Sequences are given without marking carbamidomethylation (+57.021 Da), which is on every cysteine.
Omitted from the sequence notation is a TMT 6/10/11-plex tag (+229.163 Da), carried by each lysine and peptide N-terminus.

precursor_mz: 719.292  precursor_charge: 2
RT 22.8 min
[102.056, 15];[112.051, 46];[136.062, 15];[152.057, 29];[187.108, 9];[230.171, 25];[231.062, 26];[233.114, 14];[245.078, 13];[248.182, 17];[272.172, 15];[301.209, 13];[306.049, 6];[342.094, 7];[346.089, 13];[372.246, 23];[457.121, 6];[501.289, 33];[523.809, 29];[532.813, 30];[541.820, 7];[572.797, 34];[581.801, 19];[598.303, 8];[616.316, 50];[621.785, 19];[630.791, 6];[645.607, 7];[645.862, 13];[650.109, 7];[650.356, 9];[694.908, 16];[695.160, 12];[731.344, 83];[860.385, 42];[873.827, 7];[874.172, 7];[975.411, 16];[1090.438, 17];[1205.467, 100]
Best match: AAEDDEDDDVD
P(correct): 99%
Modifications: only the fixed ones; Share of listed intensity explained: 57%; Cleavages seen: 9 of 10; Precursor neutral mass: 1436.569 Da
Fragment annotation: {"b(9)": 1205.467, "b(5)": 731.344, "b(4)": 616.316, "b(6)": 860.385, "b(3)": 501.289, "internal-DD": 231.062, "tag ion": 230.171, "b(2)": 372.246, "b(8)": 1090.438, "b(7)": 975.411, "Imm-E": 102.056, "y(2)": 233.114, "b(1)": 301.209, "internal-ED": 245.078, "internal-DDD": 346.089, "b(4)-H2O": 598.303}

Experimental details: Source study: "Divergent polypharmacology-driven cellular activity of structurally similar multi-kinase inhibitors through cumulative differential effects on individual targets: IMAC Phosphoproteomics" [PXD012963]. Species of origin: Homo sapiens. Conditions of this sample: strain: NCI-H1155; material: cells; health: lung cancer cell line; dose: 1 µM; time: 3 h; extract: IMAC phosphopeptide enrichment; tmt channels: DMSO vehicle, foretinib, cabozantinib (duplicates each). Proteins were subjected to digestion with trypsin. Acquisition instrument: Q Exactive.